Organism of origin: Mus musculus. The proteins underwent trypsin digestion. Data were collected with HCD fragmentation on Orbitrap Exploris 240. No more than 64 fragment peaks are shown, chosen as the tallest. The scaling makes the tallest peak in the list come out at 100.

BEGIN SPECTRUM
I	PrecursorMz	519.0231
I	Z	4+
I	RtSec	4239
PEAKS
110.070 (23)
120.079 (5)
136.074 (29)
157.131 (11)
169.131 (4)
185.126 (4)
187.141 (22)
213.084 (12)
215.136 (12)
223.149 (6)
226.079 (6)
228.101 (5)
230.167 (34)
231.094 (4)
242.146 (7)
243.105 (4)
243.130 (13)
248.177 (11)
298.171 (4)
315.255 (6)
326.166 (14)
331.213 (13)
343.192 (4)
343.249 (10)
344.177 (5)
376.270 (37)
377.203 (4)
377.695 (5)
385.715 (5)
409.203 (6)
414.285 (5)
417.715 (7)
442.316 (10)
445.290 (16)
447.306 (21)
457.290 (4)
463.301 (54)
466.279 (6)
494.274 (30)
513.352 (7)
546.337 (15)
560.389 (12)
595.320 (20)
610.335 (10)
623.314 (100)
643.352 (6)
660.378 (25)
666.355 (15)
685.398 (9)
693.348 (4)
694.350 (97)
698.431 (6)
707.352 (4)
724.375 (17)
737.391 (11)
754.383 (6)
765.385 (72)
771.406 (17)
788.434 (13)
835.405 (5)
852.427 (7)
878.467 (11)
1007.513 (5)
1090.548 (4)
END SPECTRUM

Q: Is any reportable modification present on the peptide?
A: Reportable modification: yes; a TMT 6/10/11-plex tag on the N-terminus, oxidation on M12 and a TMT 6/10/11-plex tag on K14.

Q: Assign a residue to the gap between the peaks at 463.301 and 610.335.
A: Observed difference: 147.034. Matching residue: methionine (M) with oxidation. Residue mass: 147.035.

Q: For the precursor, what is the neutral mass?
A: Mass (neutral) 2072.063 Da, computed as (m/z − 1.00728) × 4.

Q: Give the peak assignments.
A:
376.270 y(1)
463.301 y(2)
610.335 y(3)
724.375 y(4)
852.427 y(5)
331.213 b(1)
494.274 b(2)
623.314 b(3)
694.350 b(4)
765.385 b(5)
878.467 b(6)
1007.513 b(7)
445.290 y(2)-H2O
223.149 y(2)-H2O 2+
546.337 y(3)-CH4SO
660.378 y(4)-CH4SO
707.352 y(4)-NH3
788.434 y(5)-CH4SO
835.405 y(5)-NH3
417.715 y(5)-H2O 2+
1090.548 b(8)-H2O
466.279 a(2)
595.320 a(3)
666.355 a(4)
737.391 a(5)
157.131 int AL-CO
185.126 int AL
187.141 int TI-CO
213.084 int ET-H2O
215.136 int TI
231.094 int ET
242.146 int IQ
243.105 int QN
243.130 int LE
326.166 int LET-H2O
343.192 int TIQ
344.177 int LET
136.074 immonium Y
230.167 tag ion

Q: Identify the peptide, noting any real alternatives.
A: [TMT6plex]-TYEAALETIQNM[Oxidation]SK[TMT6plex]
Confidence: 99%

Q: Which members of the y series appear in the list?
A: y1, y2, y3, y4 and y5.